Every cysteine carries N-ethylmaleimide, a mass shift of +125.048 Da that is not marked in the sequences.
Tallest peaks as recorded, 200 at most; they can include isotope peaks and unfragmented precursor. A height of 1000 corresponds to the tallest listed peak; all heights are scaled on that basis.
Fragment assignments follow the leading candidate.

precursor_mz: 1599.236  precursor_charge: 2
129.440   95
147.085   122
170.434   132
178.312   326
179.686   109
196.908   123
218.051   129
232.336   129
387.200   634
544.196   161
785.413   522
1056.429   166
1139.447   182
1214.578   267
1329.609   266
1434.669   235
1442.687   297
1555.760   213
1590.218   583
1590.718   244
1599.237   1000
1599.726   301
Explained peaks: 1599.237 = precursor(2+), 387.200 = y(3), 1590.218 = precursor-18(2+), 785.413 = y(7), 1599.726 = precursor(2+) M+1, 1442.687 = y(13), 1214.578 = y(11), 1329.609 = y(12), 1590.718 = precursor-18(2+) M+1, 1434.669 = y(28)(2+), 1555.760 = y(14), 1139.447 = b(12)-18, 1056.429 = b(11)
Assignment: QSNGPDESGPSTPMGSLILDNNSNPTSLPDR
Match probability: 0.90
Modifications: none
Bonds covered: 8 of 30
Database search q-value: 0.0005

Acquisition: The study's record names Yarrowia lipolytica and Rhodotorula toruloides. The sample: strain: IFO0880; material: cells; method: label-free data-dependent acquisition, Orbitrap Fusion Lumos. Enzyme used for proteolysis: trypsin. Fragment ions were generated by HCD.